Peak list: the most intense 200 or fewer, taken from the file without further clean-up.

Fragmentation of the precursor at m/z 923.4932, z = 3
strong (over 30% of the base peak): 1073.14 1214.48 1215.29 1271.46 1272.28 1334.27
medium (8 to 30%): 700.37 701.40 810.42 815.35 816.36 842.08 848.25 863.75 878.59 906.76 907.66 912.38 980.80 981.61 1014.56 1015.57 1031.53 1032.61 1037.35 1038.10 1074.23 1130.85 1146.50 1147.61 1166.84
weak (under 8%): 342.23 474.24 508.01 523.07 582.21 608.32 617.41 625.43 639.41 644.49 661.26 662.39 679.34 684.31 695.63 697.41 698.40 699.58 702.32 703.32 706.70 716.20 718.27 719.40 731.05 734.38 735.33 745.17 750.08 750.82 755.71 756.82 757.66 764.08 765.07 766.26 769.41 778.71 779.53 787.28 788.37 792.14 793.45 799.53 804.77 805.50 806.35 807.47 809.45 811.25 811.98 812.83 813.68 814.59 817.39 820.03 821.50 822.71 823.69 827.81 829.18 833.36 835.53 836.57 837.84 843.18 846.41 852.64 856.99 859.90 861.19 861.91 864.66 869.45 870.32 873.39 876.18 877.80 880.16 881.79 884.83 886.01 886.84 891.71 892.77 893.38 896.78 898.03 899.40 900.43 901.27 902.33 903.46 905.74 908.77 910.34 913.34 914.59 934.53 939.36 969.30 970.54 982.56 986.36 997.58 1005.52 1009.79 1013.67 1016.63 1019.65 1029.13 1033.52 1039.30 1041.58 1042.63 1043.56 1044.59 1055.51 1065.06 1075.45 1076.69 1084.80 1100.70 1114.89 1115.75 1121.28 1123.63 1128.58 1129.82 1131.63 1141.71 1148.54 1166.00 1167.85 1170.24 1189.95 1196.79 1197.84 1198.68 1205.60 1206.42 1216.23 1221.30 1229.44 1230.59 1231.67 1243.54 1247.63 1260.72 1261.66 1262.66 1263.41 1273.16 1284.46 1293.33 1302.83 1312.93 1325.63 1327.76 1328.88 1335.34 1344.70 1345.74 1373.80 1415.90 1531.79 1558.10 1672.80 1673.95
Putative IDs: {"INNPADALFSGIGTHFVPSENLTLLK": 0.99}
Monoisotopic mass: 2767.4545 Da | Matched intensity: 22% | Protein: 3-hydroxyisobutyryl-CoA hydrolase (KP509_05G060800, A0A8T2UTW4) | Order not fixed by the main ion series: I1-N2, P4-D6, G11-G13, T14-H15, F16-V17, P18-L22, T23-K26
Peaks accounted for: b3 342.23, y4 474.24, b6 625.43, y13^2 750.08, b8 809.45, y16^2 863.75, y17^2 906.76, y18^2 980.80, y9 1014.56, y19^2 1037.35, y23^2 1214.48, y11 1260.72, y11 iso1 1261.66, y24^2 1271.46

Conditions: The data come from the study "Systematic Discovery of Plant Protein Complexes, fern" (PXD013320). The specimen is from Ceratopteris richardii. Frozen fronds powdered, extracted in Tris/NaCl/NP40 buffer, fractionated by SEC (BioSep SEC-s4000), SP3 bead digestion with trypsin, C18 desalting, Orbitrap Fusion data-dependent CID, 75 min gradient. Experimental condition: run type: fraction series; material: frond extract; extract: native extract, size exclusion chromatography. Digestion: trypsin. MS used: Orbitrap Fusion. The fragment scans are low resolution (about ±0.5 m/z).